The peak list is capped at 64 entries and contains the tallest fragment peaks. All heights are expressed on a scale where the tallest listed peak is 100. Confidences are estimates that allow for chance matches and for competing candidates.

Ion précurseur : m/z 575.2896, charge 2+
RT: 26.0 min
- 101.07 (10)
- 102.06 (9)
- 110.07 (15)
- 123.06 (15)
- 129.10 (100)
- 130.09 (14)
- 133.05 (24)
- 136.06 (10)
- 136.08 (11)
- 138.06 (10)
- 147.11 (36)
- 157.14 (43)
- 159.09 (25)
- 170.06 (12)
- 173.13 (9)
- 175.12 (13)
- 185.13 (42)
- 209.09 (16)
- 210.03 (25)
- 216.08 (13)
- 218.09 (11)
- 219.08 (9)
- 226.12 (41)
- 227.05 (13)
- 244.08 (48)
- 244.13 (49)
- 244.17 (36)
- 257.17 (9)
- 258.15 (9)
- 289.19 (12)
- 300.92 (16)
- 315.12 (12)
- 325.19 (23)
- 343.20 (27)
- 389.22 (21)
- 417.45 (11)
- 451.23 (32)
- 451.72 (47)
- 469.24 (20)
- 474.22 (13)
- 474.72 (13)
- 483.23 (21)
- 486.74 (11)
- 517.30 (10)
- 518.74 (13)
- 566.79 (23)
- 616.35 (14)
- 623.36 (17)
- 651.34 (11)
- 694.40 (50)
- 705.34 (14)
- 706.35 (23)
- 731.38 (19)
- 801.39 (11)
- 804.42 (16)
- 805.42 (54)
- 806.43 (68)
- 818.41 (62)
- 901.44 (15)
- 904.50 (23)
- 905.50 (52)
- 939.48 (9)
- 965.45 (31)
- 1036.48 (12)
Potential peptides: {"LAM[Oxidation]SDNLNQK": "99%"}
Modifications: oxidation on M3 | Chemical formula: C46H80N14O18S | Theoretical neutral mass: 1148.5496 Da | Precursor mass error: +13.1 ppm | Bond coverage: 7 of 9
Explained peaks: immonium Q (101.07), y1-H2O (129.10), y1-NH3 (130.09), y1 (147.11), a2 (157.14), b2 (185.13), y2-NH3 (258.15), y3 (389.22), y8-CH4SO 2+ (451.23), y8-H2O 2+ (474.22), y8-NH3 2+ (474.72), y8 2+ (483.23), y9-CH4SO 2+ (486.74), y9 2+ (518.74), y5 (616.35), y6 (731.38), y7-NH3 (801.39), y7 (818.41), y8 (965.45), y9 (1036.48)

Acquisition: Sample details: material: bacterial cells; medium: meat simulation medium; time: exponential growth phase. Protease used: trypsin. Note that the data were acquired on Q Exactive HF-X with HCD fragmentation.